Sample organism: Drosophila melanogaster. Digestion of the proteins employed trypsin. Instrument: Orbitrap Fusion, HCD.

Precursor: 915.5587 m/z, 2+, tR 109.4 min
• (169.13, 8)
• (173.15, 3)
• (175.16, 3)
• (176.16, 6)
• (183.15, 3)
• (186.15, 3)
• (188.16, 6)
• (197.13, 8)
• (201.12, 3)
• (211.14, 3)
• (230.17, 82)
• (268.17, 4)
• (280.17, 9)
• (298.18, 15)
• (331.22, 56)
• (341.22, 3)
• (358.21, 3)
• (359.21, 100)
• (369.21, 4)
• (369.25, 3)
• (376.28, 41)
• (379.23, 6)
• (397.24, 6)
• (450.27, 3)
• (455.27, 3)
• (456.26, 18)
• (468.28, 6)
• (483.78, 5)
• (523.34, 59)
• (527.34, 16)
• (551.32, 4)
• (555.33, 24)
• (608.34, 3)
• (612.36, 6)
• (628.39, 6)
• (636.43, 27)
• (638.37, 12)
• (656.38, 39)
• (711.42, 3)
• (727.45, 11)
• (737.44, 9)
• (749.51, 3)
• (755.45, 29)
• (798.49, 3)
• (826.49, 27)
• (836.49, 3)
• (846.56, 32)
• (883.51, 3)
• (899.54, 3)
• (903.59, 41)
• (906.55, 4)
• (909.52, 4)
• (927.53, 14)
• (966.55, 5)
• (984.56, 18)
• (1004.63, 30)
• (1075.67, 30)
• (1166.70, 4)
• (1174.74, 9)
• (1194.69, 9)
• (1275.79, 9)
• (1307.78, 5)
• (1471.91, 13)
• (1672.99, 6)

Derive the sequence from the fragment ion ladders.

The 2+ precursor at m/z 915.5587 corresponds to a neutral mass of 1829.103 Da.

y ladder, read from the C-terminal end, beginning with water plus a proton (19.018):
y1 376.28: +357.26 = K(+229.16)
y2 523.34: +147.06 = F
y3 636.43: +113.09 = L/I
y4 749.51: +113.08 = L/I
y5 846.56: +97.05 = P
y6 903.59: +57.03 = G
y7 1004.63: +101.04 = T
y8 1075.67: +71.04 = A
y9 1174.74: +99.07 = V
y10 1275.79: +101.05 = T
y12 1471.91: +196.12 = a gap consistent with P + V
Between the last y ion and the whole peptide (MH+): 358.20 = E with the terminal +229.16

We read the b series from the N-terminus, starting from a proton (1.007):
b1 359.21: +358.20 = E with the terminal +229.16
b2 456.26: +97.05 = P
b3 555.33: +99.07 = V
b4 656.38: +101.05 = T
b5 755.45: +99.07 = V
b6 826.49: +71.04 = A
b7 927.53: +101.04 = T
b8 984.56: +57.03 = G
b10 1194.69: +210.13 = a gap consistent with L/I + P
b11 1307.78: +113.09 = L/I
Last b -> MH+ - H2O (whole peptide): 504.32 = a gap consistent with F + K(+229.16)

Peptide match (+229.16)-EPVTVATGPLIFK(+229.16); calc. mass 1829.107 Da. Telling L from I takes more than these masses.

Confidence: high
Peak labels: {"y1": 376.28, "y2": 523.34, "y3": 636.43, "y4": 749.51, "y5": 846.56, "y6": 903.59, "y7": 1004.63, "y8": 1075.67, "y9": 1174.74, "y10": 1275.79, "y12": 1471.91, "b1": 359.21, "b2": 456.26, "b3": 555.33, "b4": 656.38, "b5": 755.45, "b6": 826.49, "b7": 927.53, "b8": 984.56, "b10": 1194.69, "b11": 1307.78, "y12-H2O 2+": 727.45, "b4-H2O": 638.37, "b5-H2O": 737.44, "b7-H2O": 909.52, "b8-H2O": 966.55, "a1": 331.22, "a3": 527.34, "a4": 628.39, "a6": 798.49, "a7": 899.54, "a10": 1166.70, "precursor-H2O 2+": 906.55, "PV-CO internal": 169.13, "PL-CO internal": 183.15, "PV internal": 197.13, "VT internal": 201.12, "PL internal": 211.14, "GPL internal": 268.17, "PVT-H2O internal": 280.17, "PVT internal": 298.18, "TGPL internal": 369.21, "PVTV internal": 397.24, "PVTVA internal": 468.28, "cleaved tag": 230.17}